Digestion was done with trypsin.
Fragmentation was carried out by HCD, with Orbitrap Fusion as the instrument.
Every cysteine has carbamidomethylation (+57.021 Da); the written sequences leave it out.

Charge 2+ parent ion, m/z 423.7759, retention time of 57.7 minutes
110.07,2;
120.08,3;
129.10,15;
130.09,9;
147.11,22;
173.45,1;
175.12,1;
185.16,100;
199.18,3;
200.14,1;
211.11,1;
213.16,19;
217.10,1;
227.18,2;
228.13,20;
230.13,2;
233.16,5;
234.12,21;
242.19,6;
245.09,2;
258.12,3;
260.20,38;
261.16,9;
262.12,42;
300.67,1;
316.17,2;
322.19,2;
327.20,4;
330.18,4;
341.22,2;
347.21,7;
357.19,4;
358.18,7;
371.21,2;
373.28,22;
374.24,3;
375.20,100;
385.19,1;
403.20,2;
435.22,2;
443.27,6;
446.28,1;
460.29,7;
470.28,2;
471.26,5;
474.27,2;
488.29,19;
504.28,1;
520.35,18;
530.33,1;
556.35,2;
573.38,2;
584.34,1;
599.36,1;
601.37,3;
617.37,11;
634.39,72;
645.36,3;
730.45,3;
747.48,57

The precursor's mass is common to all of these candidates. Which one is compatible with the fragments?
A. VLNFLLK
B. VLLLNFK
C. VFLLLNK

A, i.e. VLNFLLK.

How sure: almost certain, 99%
Explained peaks: 120.08 -> F immonium, 129.10 -> y1-H2O, 130.09 -> y1-NH3, 147.11 -> y1, 185.16 -> a2, 199.18 -> int LL-CO, 200.14 -> int LN-CO, 213.16 -> b2, 227.18 -> int LL, 228.13 -> int LN, 233.16 -> int FL-CO, 234.12 -> int NF-CO, 242.19 -> y2-H2O, 260.20 -> y2, 261.16 -> int FL, 262.12 -> int NF, 327.20 -> b3, 373.28 -> y3, 374.24 -> y6++, 375.20 -> int LNF, 446.28 -> a4, 474.27 -> b4, 488.29 -> int LNFL, 520.35 -> y4, 617.37 -> y5-NH3, 634.39 -> y5, 730.45 -> y6-NH3, 747.48 -> y6